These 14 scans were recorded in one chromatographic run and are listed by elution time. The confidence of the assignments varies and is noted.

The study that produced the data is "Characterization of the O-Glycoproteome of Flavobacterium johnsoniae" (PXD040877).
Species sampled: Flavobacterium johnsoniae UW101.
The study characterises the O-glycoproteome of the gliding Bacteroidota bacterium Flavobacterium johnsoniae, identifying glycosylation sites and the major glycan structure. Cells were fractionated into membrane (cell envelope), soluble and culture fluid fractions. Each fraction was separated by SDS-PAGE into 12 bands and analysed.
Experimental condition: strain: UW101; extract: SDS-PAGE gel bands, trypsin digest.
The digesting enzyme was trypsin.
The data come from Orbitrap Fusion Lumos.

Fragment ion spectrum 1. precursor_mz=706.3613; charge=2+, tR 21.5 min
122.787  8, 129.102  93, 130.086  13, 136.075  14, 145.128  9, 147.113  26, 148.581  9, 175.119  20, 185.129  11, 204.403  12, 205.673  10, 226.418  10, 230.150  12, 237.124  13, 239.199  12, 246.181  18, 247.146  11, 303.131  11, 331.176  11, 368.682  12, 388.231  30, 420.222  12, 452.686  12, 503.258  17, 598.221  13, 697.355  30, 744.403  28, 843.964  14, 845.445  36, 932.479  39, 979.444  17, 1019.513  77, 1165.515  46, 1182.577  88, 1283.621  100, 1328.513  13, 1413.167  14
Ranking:
1) KTYSSTQLN(+0.98)NVR (almost certain, 98%)
Precursor mass error: -1.6 ppm
Stretches of unproven order: Q7-L8, N10-V11
Fragment matches: {"immonium Y": 136.075, "y1": 175.119, "b2": 230.150, "y3": 388.231, "y4": 503.258, "parent-H2O 2+": 697.355, "y6": 744.403, "y7": 845.445, "y8": 932.479, "y9": 1019.513, "y10": 1182.577, "y11": 1283.621}

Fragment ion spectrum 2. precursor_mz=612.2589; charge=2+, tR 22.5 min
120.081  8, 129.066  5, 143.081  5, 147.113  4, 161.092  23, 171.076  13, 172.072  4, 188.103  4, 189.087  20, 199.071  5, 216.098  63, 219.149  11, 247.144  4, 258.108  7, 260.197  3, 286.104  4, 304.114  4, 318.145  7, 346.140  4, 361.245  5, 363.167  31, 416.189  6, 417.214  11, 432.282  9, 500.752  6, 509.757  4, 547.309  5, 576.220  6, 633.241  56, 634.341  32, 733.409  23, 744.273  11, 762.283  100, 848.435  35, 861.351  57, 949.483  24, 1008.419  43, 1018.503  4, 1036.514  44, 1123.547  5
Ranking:
1) TNFVEGC(+57.02)SN(-17.03)GR (more likely than not, 70%)
2) something unlisted (less likely, 30%)
Fragment matches: {"immonium F": 120.081, "a2": 188.103, "b2-NH3": 199.071, "b2": 216.098, "int FV-CO": 219.149, "int FV": 247.144, "b3-NH3": 346.140, "b3": 363.167, "y4": 416.189, "y5": 576.220, "y6": 633.241, "y7-H2O": 744.273, "y7": 762.283, "y8": 861.351, "y9": 1008.419}

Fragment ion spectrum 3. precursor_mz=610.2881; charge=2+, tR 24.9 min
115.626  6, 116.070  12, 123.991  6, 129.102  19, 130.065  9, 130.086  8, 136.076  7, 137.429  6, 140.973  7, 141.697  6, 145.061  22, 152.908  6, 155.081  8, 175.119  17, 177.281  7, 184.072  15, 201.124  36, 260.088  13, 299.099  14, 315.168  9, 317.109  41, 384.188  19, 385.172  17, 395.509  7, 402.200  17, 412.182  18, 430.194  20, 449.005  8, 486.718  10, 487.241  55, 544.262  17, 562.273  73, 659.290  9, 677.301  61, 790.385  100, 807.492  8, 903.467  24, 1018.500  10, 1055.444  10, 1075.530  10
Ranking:
1) GSGDIIDGW(+15.99)QR (more likely than not, 70%)
2) something unlisted (less likely, 30%)
Fragment matches: {"b2": 145.061, "y1": 175.119, "b3-H2O": 184.072, "int SGD": 260.088, "b4-H2O": 299.099, "b4": 317.109, "a5": 402.200, "b5-H2O": 412.182, "b5": 430.194, "y3-H2O": 487.241, "y4-H2O": 544.262, "y4": 562.273, "y5-H2O": 659.290, "y5": 677.301, "y6": 790.385, "y7": 903.467, "y8": 1018.500}

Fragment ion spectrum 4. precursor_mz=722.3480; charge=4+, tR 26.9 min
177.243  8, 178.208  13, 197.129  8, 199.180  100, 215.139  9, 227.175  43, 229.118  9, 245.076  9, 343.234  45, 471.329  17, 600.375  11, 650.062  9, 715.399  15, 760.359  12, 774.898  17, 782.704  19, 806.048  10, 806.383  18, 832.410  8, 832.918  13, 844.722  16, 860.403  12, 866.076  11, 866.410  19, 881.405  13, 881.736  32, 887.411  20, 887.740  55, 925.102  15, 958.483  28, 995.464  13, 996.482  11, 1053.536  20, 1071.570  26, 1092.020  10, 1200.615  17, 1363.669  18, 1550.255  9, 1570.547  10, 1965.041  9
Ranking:
1) LLEDAYKM(+15.99)DQN(+0.98)GKYELNEDEKPVK (almost certain, 98%)
Precursor mass error: -0.4 ppm
Stretches of unproven order: E3-D4, A5-Q10, G12-K13, N17-E18, P22-K24
Fragment matches: {"int PV": 197.129, "a2": 199.180, "b2": 227.175, "int ED": 245.076, "y3": 343.234, "y4": 471.329, "y5": 600.375, "y6": 715.399, "y13 2+": 774.898, "y20 3+": 806.048, "y20 3+ isotope": 806.383, "y14 2+": 832.410, "y14 2+ isotope": 832.918, "y22 3+": 887.411, "y22 3+ isotope": 887.740, "y23 3+": 925.102, "y8": 958.483, "y9": 1071.570, "y10": 1200.615, "y11": 1363.669}

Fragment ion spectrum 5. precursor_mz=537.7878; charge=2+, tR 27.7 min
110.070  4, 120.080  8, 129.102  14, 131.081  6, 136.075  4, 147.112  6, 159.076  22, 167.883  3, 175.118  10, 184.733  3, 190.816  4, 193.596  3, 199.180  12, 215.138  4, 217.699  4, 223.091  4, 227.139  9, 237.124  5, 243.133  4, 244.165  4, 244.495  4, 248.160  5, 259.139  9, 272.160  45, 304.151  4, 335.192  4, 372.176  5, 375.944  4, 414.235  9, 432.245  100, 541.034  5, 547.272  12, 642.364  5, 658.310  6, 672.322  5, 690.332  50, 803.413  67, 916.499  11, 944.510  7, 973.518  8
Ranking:
1) TGLLE(+14.02)DPSTK (highly likely, 90%)
Precursor mass error: +0.6 ppm
Stretches of unproven order: none
Fragment matches: {"y1-H2O": 129.102, "a2": 131.081, "y1": 147.112, "b2": 159.076, "a3": 244.165, "y2": 248.160, "b3": 272.160, "y3": 335.192, "int LE(+14.02)D": 372.176, "y4-H2O": 414.235, "y4": 432.245, "y5": 547.272, "y6-H2O": 672.322, "y6": 690.332, "y7": 803.413, "y8": 916.499, "y9": 973.518}

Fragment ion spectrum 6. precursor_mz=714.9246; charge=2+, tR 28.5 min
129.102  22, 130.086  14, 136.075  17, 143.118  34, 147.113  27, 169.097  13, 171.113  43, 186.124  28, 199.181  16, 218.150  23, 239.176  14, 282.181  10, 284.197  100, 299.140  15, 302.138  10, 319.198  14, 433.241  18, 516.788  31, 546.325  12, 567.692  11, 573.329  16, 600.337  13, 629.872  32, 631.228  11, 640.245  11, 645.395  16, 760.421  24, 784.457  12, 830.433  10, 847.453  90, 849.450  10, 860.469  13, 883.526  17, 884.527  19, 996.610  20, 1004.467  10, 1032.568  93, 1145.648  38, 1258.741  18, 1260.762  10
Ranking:
1) GILIK(+57.02)SDVINTAK (highly likely, 90%)
Precursor mass error: -0.1 ppm
Stretches of unproven order: G1-I2
Fragment matches: {"y1-H2O": 129.102, "y1-NH3": 130.086, "a2": 143.118, "y1": 147.113, "b2": 171.113, "y2": 218.150, "b3": 284.197, "y3": 319.198, "y4": 433.241, "y9 2+": 516.788, "y5": 546.325, "y10 2+": 573.329, "y11 2+": 629.872, "y6": 645.395, "y7": 760.421, "b7": 784.457, "y8-NH3": 830.433, "y8": 847.453, "b8": 883.526, "b8 isotope": 884.527, "b9": 996.610, "y9": 1032.568, "y10": 1145.648, "y11": 1258.741}

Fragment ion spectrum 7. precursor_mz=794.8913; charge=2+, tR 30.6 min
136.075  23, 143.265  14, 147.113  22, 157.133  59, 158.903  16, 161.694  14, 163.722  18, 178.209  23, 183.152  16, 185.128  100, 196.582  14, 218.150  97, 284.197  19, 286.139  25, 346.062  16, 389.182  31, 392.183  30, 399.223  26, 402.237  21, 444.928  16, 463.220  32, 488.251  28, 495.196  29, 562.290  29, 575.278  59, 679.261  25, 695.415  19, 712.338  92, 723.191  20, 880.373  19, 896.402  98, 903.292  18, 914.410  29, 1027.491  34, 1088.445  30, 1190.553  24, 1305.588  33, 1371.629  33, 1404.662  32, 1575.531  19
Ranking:
1) IAVDYLW(+15.99)HGNADAK (more likely than not, 75%)
2) something unlisted (less likely, 25%)
Fragment matches: {"immonium Y": 136.075, "y1": 147.113, "a2": 157.133, "b2": 185.128, "y2": 218.150, "b3": 284.197, "int AVD": 286.139, "int DYL": 392.183, "b4": 399.223, "b5": 562.290, "y6": 575.278, "y7": 712.338, "y8-H2O": 896.402, "y8": 914.410, "y9": 1027.491, "y10": 1190.553, "y11": 1305.588, "b12": 1371.629, "y12": 1404.662}

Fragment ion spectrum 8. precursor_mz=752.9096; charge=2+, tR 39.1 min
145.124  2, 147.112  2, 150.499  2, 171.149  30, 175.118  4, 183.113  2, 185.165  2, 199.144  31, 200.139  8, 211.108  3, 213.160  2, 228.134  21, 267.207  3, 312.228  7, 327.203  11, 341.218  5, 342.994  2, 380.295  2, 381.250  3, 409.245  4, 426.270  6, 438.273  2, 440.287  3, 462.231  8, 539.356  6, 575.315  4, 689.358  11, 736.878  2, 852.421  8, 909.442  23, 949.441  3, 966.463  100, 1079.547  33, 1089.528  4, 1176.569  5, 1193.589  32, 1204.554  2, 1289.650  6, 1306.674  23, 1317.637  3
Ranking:
1) VVLNLGGYNLGSE(+14.02)R (highly likely, 85%)
2) something unlisted (less likely, 15%)
Precursor mass error: +0.1 ppm
Stretches of unproven order: G11-E13
Fragment matches: {"a2": 171.149, "y1": 175.118, "int VL-CO": 185.165, "b2": 199.144, "int LN-CO": 200.139, "int VL": 213.160, "int LN": 228.134, "b3": 312.228, "int VLN": 327.203, "int LNL": 341.218, "b4-NH3": 409.245, "b4": 426.270, "int VLNL": 440.287, "y4": 462.231, "b5": 539.356, "y5": 575.315, "y6": 689.358, "y7": 852.421, "y8": 909.442, "y9-NH3": 949.441, "y9": 966.463, "y10": 1079.547, "y11-NH3": 1176.569, "y11": 1193.589, "y12-NH3": 1289.650, "y12": 1306.674}

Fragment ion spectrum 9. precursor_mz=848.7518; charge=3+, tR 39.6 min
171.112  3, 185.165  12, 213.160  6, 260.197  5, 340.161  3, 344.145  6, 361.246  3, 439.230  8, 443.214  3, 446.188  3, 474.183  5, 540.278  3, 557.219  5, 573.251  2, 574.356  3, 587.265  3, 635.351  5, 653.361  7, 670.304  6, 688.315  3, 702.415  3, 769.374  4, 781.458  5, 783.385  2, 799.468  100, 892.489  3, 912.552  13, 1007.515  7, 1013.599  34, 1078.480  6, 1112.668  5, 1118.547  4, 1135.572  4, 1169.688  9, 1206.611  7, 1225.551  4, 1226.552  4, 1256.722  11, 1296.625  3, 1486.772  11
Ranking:
1) GIDDNNKSSFFIAQDNYNQLLK (highly likely, 90%)
Precursor mass error: +1.7 ppm
Stretches of unproven order: G1-I2, D3-F10, N16-L20, L21-K22
Fragment matches: {"b2": 171.112, "y2": 260.197, "b14 2+": 769.374, "y7": 892.489, "y8": 1007.515, "b10": 1078.480, "y9-NH3": 1118.547, "y9": 1135.572, "y10": 1206.611, "b11": 1225.551, "b11 isotope": 1226.552}

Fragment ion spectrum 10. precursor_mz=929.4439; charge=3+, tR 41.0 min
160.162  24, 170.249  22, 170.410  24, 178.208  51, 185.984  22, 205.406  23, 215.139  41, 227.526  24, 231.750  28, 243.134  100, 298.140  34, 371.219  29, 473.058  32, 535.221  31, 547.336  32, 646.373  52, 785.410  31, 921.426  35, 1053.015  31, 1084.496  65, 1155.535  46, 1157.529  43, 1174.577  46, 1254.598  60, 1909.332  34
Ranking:
1) IEMPEALENM(+15.99)DKIVAYC(+57.02)DGLMVAR via the M+2 peak (more likely than not, 70%)
2) IEM(+15.99)PEALENMDKIVAYC(+57.02)DGLMVAR via the M+2 peak (less likely, 15%)
3) something unlisted (less likely, 15%)
Fragment matches, taking the likeliest candidate: {"a2": 215.139, "b2": 243.134, "int PEA": 298.140, "y6": 646.373, "y8": 921.426, "y9": 1084.496, "y10": 1155.535, "y20 2+": 1157.529, "y11": 1254.598}

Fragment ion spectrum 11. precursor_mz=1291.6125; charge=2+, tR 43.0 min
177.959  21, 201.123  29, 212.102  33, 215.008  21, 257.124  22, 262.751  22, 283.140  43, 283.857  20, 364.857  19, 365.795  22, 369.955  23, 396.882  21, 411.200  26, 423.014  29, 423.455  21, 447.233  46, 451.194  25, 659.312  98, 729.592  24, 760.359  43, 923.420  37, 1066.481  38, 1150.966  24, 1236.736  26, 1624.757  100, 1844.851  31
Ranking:
1) DLVPNAQGYPFSQVE(+14.02)YTPDNTGR (about even, 40%)
2) something unlisted (about even, 60%)
Fragment matches: {"a2": 201.123, "int PN": 212.102, "int AQG": 257.124, "int PNA": 283.140, "int PNAQ": 411.200, "y4": 447.233, "y6": 659.312, "y7": 760.359, "y8": 923.420, "y9": 1066.481, "y14": 1624.757, "y16": 1844.851}

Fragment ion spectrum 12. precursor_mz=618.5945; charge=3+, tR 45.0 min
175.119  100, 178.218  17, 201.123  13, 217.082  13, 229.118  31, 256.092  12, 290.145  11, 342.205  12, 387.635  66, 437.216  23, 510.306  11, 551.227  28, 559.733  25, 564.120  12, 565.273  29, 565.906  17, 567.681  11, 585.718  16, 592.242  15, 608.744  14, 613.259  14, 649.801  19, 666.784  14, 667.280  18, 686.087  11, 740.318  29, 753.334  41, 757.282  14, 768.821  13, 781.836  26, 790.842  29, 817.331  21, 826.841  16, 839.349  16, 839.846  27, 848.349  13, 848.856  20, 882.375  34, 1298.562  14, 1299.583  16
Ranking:
1) GTDTFVDVVEGMQFDR and a calcium ion in place of two protons (+37.947 Da), position not fixed by the fragments (highly likely, 90%)
Fragment matches: {"y1": 175.119, "int VE-CO": 201.123, "int TD": 217.082, "int VE": 229.118, "b3-H2O": 256.092, "y2": 290.145, "y3": 437.216, "y4": 565.273, "y14 3+": 565.906, "y10-NH3 2+": 608.744, "y11 2+": 666.784, "y11 2+ isotope": 667.280, "y12 2+": 740.318, "y6": 753.334, "y13-H2O 2+": 781.836, "y13 2+": 790.842, "y14-H2O 2+": 839.349, "y14-NH3 2+": 839.846, "y14 2+": 848.349, "y14 2+ isotope": 848.856, "y7": 882.375}

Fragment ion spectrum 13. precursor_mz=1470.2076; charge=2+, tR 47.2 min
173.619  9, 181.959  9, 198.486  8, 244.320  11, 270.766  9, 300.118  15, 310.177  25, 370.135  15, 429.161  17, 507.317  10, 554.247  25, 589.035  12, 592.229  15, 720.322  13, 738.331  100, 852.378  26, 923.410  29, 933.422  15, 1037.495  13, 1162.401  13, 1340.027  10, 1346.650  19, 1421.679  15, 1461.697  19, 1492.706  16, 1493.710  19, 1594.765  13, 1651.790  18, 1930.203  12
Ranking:
1) GN(-17.03)GASMYIRPFMIATGPGVIANPSDEYK (less likely, 35%)
2) something unlisted (more likely than not, 65%)
Fragment matches: {"int PSD": 300.118, "y2": 310.177, "b5": 370.135, "int PSDE": 429.161, "y4": 554.247, "int PSDEY": 592.229, "y6-H2O": 720.322, "y6": 738.331, "y7": 852.378, "y8": 923.410, "b9": 933.422, "y13": 1346.650, "b13": 1421.679, "parent-NH3 2+": 1461.697, "b14": 1492.706, "b14 isotope": 1493.710}

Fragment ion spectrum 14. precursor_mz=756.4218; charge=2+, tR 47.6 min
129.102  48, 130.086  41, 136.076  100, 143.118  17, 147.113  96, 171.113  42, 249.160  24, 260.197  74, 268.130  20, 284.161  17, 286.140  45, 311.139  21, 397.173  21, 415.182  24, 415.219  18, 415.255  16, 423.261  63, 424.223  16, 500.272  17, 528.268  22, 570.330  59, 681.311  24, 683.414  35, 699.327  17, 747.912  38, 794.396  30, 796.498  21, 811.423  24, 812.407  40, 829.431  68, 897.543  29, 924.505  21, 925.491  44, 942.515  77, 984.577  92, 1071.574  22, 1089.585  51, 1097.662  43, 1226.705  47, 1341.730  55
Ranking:
1) (+42.01)-KDELSTLLFYIK (highly likely, 90%)
Precursor mass error: +0.5 ppm
Stretches of unproven order: none
Fragment matches: {"y1-H2O": 129.102, "y1-NH3": 130.086, "immonium Y": 136.076, "a1": 143.118, "y1": 147.113, "b1": 171.113, "y2": 260.197, "b2-H2O": 268.130, "b2": 286.140, "int FY": 311.139, "b3-H2O": 397.173, "b3": 415.182, "b7 2+": 415.219, "int LSTL": 415.255, "y3": 423.261, "int LFY": 424.223, "a4": 500.272, "b4": 528.268, "y4": 570.330, "y5": 683.414, "b6-NH3": 699.327, "parent-NH3 2+": 747.912, "y6": 796.498, "b7-H2O": 811.423, "b7-NH3": 812.407, "b7": 829.431, "y7": 897.543, "b8-H2O": 924.505, "b8-NH3": 925.491, "b8": 942.515, "y8": 984.577, "b9-H2O": 1071.574, "b9": 1089.585, "y9": 1097.662, "y10": 1226.705, "y11": 1341.730}